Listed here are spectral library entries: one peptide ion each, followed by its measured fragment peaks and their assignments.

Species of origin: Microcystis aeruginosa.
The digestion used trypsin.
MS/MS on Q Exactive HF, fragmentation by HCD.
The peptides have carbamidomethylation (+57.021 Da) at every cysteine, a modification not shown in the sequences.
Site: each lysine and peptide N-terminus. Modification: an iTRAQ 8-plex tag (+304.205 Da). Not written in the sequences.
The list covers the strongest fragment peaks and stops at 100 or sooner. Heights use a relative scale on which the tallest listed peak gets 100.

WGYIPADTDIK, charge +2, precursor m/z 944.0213
103.088 2
129.102 3
136.076 9 immonium Y
139.087 17
141.093 27
141.102 15
143.100 39
143.109 6
145.100 35
145.109 31
147.109 36
149.116 13
157.097 7
158.080 2
159.103 11
160.087 12
161.111 15
162.094 26
163.111 11
165.117 9
166.102 12
169.098 4
175.118 2
188.111 8
201.123 2
201.183 100
203.184 42
205.190 23
215.121 4
219.193 54
221.194 20
223.200 12
225.102 2
227.106 5
229.116 16
233.130 8
251.142 5
259.092 7
284.123 9 internal-PAD
304.227 11
305.210 34 tag ion
328.118 5
330.126 15
344.180 9
346.214 3
348.195 2
362.230 6
364.131 2
376.245 5
385.173 3
390.298 2
404.278 10
407.169 2
418.294 17
419.250 5
433.308 2
434.249 2
450.308 2
451.315 63 y1
454.193 2
459.265 4
461.298 5
463.294 20 a1
469.285 2
482.187 9
491.182 2
491.288 33 b1
493.190 8
500.198 23 internal-PADTD
517.362 2
531.376 2
548.304 27 b2
548.372 6
564.398 43 y2
574.385 3
606.271 2
613.284 6
630.447 4
662.367 2
679.421 5 y3
683.378 35 a3
710.380 2
711.373 82 b3
759.390 11
765.513 17
780.474 16 y4
796.461 14 a4
816.508 2
820.449 2
824.458 43 b4
845.408 2
895.483 5 y5
992.544 4 b6
1063.590 31 y7
1107.559 5 b7
1176.662 2 y8
1323.635 8 b9
1396.743 5 y10
1582.819 8
1583.841 10
Assignment confidence: 0.99

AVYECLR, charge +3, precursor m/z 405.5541
101.071 1
102.055 6 immonium E
103.054 1
112.087 3 immonium R-NH3
129.066 5
129.102 1
132.083 3
133.043 7 immonium C(cam)
136.076 100 immonium Y
136.085 1
139.087 6
141.093 17
141.102 7
143.100 18
143.109 3
145.100 14
145.109 19
146.096 4
147.044 3
147.076 1
147.109 26
149.116 7
152.607 3
153.108 56
154.123 6
155.116 1
156.113 3
157.097 3
158.081 7
158.091 6 y1-NH3
159.104 8
160.088 21
161.110 6
162.094 17
163.098 19
163.111 9
164.126 1
165.117 4
166.102 19
170.099 1
171.112 3
174.130 3
175.119 28 y1
183.112 1
183.149 2
184.133 4
186.139 11
187.089 5
188.110 1
188.147 67
190.152 2
196.060 3
201.183 18
202.086 2
203.184 9
205.190 4
219.194 10
221.194 3
223.200 3
235.143 4
244.074 2
246.127 13
265.117 5
271.176 5 y2-NH3
272.069 4
274.122 4
288.203 5 y2
290.079 4
293.113 6
303.193 1
304.225 14
305.209 20
322.188 2
328.181 3
348.253 9 a1
360.249 1
361.227 1
362.229 30
362.267 3
375.244 4
376.246 76 b1
378.257 5
383.164 3
387.242 3
388.245 40
431.205 4 y3-NH3
447.320 6 a2
448.233 19 y3
451.314 4
452.274 3
453.141 3 internal-YEC
461.298 1
475.316 14 b2
559.262 6 y4-H2O
577.276 22 y4
579.276 1
740.339 17 y5
839.403 2 y6
Assignment confidence: 0.99

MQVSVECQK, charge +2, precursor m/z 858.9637
101.071 3 immonium Q
129.066 2
133.043 2 immonium C(cam)
139.087 6
141.093 11
141.102 21
143.099 17
143.111 14
145.100 21
145.109 15
147.076 2
147.108 25
149.116 6
157.097 2
159.104 2
161.110 6
163.110 10
165.117 7
178.065 1
187.108 2 internal-VS
187.125 2
188.110 7
188.152 1
200.140 1
201.183 100
203.184 21
205.190 10
215.121 2
219.193 45
221.194 8
223.200 3
231.045 1
233.131 3
251.142 2
272.069 3
289.097 7 internal-CQ
298.158 2
304.223 5
305.211 20 tag ion
340.150 1
344.162 10
346.124 7
359.177 2
361.190 2
364.139 2
366.708 1
379.198 2
408.257 15 a1
436.252 63 b1
445.193 1
451.316 29 y1
453.279 8
504.191 3
521.220 2
532.228 1
536.317 9 a2
561.362 1 y2-H2O
562.343 2 y2-NH3
563.308 2
564.310 63 b2
566.307 2
579.378 3 y2
581.836 1
635.383 12 a3
663.379 30 b3
722.394 2 y3-NH3
729.683 1
732.400 14 b4-H2O
739.407 14 y3
750.421 17 b4
751.403 6
778.903 2
821.493 3
831.464 11 b5-H2O
836.359 1
849.485 13 b5
850.452 8 precursor-NH3++
868.439 11 y4
940.511 2
950.516 2
960.449 1
967.521 2 y5
978.517 10 b6
1054.540 13 y6
1138.538 5 b7
1153.607 6 y7
1155.592 3
1264.646 2 y8-NH3
1265.655 2 y8-NH3 13C
1266.607 6 b8
1281.656 7 y8
1283.647 2
1284.610 2
1305.741 1
1394.702 2
1412.717 28
1414.703 8
1498.741 4
1559.811 2
1574.783 3
Assignment confidence: 0.99

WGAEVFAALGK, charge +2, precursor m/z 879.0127
103.088 5
110.071 18
111.984 3
129.102 6
130.066 3
136.075 24
139.086 26
141.093 57
141.102 14
143.100 60
145.100 54
145.110 40
147.109 56
149.116 18
157.097 7
157.859 4
159.092 13 immonium W
159.104 21
160.088 17
161.110 14
162.095 5
163.098 16
163.110 10
166.102 23
175.118 7
176.115 4
186.104 5
187.089 4
188.109 7
201.183 100
203.183 86
205.190 42
219.193 62
221.194 39
223.200 17
225.100 4
227.108 6
229.116 17
233.132 3
243.055 5
259.093 14
290.151 7
294.182 4
303.192 8
304.224 9
305.208 35 tag ion
308.330 4
328.117 6
330.127 5
376.246 6
388.284 4
404.275 6
418.294 9
424.232 7
433.154 4
447.286 6
451.314 46 y1
463.291 24 a1
476.285 19
491.285 35 b1
497.762 4
508.334 40 y2
548.306 8 b2
575.354 5
619.346 24 b3
621.419 25 y3
675.401 5
692.454 24 y4
720.387 5 a4
748.385 58 b4
763.489 20 y5
798.299 4
847.460 51 b5
861.457 7
867.478 4
910.552 14 y6
934.274 4
966.508 4
978.568 5
994.525 23 b6
1065.557 21 b7
1066.543 15
1069.396 4
1109.668 4
1136.585 19 b8
1137.608 18
1250.677 5
1266.720 18 y10
1452.788 15
1631.667 5
1781.489 5
Assignment confidence: 0.99